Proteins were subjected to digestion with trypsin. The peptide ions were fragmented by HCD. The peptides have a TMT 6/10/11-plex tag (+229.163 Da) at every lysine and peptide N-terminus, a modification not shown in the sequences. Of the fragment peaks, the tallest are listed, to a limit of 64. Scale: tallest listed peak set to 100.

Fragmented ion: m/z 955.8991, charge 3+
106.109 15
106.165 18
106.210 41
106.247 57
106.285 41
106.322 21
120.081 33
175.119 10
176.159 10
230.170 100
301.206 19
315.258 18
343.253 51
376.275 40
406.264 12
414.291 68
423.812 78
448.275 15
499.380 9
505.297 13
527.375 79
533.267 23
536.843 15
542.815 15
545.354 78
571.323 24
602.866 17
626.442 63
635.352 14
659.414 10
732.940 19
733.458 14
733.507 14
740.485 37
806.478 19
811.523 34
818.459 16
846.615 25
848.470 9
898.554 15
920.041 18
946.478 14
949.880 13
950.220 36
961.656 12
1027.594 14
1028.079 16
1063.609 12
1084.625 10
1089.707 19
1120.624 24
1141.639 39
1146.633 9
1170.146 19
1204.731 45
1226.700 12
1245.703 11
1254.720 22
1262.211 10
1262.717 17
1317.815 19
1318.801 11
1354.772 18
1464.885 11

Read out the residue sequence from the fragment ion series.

For precursor m/z 955.8991 and charge 3+: neutral mass 2864.675 Da.

y ions in order from the C-terminus, measured from water plus a proton (19.018):
y1 376.275: +357.257 = K(+229.16)
y3 846.615: +470.340 = a gap that fits K(+229.16) + L/I (order open)
y5 1089.707: +243.092 = a gap that fits D + Q, or E + N, or G + W (order open)
y6 1204.731: +115.024 = D
y7 1317.815: +113.084 = L/I
y8 1464.885: +147.070 = F
From: last y ion; to: whole peptide (MH+); difference: 1400.80 = a stretch that the mass alone does not identify

b ions in order from the N-terminus, measured from a proton (1.007):
b1 343.253: +342.246 = L/I with the terminal +229.16
b2 414.291: +71.038 = A
b3 527.375: +113.084 = L/I
b4 626.442: +99.067 = V
b5 740.485: +114.043 = N
b6 811.523: +71.038 = A
b7 898.554: +87.031 = S
b8 1027.594: +129.040 = E
b9 1084.625: +57.031 = G
b10 1141.639: +57.014 = G
b11 1254.720: +113.081 = L/I

From b 1254.720, y 1464.885 and the neutral mass: 147.09 = F

Combined: LALVNASEGGLFFLD{243.092}{470.340}K. These steps give only the mass of each gap. L stands for leucine or isoleucine, which have the same mass.

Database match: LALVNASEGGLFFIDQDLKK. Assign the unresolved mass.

243.092 = QD (calculated 243.086)
470.340 = LK(+229.16) (calculated 470.342)
Total: 2864.662 Da calculated, 2864.675 Da from the precursor.

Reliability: 99%
Interpreted peaks: [(230.170, "intact tag"), (527.375, "b3+"), (545.354, "y5++"), (423.812, "y3++"), (414.291, "b2+"), (626.442, "b4+"), (343.253, "b1+"), (1204.731, "y6+"), (376.275, "y1+"), (1141.639, "b10+"), (740.485, "b5+"), (950.220, "prec-NH3+++"), (811.523, "b6+"), (120.081, "imm F"), (846.615, "y3+"), (1120.624, "y16++"), (1254.720, "b11+"), (1089.707, "y5+"), (1317.815, "y7+"), (732.940, "y8++"), (806.478, "y9++"), (1170.146, "y17++"), (920.041, "y12++"), (315.258, "a1+"), (602.866, "y6++"), (1262.717, "y19++ M+1"), (1028.079, "y14++"), (536.843, "y5-NH3++"), (898.554, "b7+"), (1027.594, "b8+"), (1226.700, "y18++"), (1245.703, "b19++"), (1464.885, "y8+"), (1262.211, "y19++"), (1084.625, "b9+"), (659.414, "y7++"), (499.380, "a3+")]